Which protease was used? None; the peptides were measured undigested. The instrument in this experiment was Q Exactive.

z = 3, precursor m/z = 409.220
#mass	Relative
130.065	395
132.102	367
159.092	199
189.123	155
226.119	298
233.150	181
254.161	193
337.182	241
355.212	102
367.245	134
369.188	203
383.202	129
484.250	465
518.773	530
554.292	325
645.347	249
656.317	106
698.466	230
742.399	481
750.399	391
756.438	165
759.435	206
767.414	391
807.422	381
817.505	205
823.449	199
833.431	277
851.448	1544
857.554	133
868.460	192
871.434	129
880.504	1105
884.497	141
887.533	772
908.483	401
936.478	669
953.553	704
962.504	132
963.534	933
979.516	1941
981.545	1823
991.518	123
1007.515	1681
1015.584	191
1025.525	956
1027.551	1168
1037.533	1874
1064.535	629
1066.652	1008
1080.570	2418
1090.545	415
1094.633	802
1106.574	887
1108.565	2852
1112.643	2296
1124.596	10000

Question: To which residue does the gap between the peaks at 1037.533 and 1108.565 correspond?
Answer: The interval measures 71.032 and matches alanine (A), residue mass 71.037.

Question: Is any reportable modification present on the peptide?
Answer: No, none.

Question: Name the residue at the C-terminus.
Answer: That is valine (V).

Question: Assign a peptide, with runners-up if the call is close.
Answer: TPREPNRWAV
Match probability: 0.99

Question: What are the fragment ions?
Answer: 159.092 = imm W | 189.123 = y2 | 254.161 = int PR | 355.212 = b3 | 383.202 = int PRE | 484.250 = b4 | 554.292 = y9-NH3^2 | 645.347 = y5 | 742.399 = y6 | 750.399 = int PREPNR | 823.449 = a7 | 833.431 = b7-H2O | 851.448 = b7 | 871.434 = y7 | 1027.551 = y8 | 1037.533 = b8 | 1080.570 = a9 | 1090.545 = b9-H2O | 1106.574 = y9-H2O | 1108.565 = b9 | 1124.596 = y9

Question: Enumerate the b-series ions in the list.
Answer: b3, b4, b7, b8 and b9.

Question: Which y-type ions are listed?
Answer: y2, y5, y6, y7, y8 and y9.

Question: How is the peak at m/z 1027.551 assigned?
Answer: The peak at m/z 1027.551 belongs to y8, i.e. the last 8 residues (REPNRWAV), charge 1+.

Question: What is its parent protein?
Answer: Sodium- and chloride-dependent taurine transporter (SLC6A6, P31641), residues 581 to 590.